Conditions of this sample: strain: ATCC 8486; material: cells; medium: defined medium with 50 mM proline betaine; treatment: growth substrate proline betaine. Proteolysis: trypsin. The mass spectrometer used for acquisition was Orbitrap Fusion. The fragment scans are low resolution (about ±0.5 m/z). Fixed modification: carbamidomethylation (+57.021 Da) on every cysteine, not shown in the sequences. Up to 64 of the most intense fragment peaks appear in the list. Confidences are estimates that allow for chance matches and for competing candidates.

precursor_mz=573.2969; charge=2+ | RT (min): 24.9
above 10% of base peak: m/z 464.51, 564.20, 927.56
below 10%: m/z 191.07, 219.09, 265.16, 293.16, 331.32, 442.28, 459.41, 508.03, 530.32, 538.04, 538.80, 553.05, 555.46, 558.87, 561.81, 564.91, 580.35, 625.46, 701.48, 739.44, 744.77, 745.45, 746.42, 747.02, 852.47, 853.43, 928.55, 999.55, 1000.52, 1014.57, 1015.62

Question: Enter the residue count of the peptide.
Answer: 10 amino acid residues.

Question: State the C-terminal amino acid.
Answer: Lysine (K).

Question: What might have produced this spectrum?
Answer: MSPEELQAIK
Chance of being right: 99%

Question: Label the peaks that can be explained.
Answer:
331.32 → y3
927.56 → y8
464.51 → y8^2
508.03 → y9^2
219.09 → b2
999.55 → b9
564.20 → precursor-H2O^2
928.55 → y8 M+1
1000.52 → b9 M+1

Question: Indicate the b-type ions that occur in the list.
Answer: b2 and b9.

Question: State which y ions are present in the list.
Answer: y3, y8 and y9.

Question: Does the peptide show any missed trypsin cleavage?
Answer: Missed cleavages: none.

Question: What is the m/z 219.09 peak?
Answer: The signal at m/z 219.09 corresponds to b2, namely the first 2 residues (MS), charge 1+.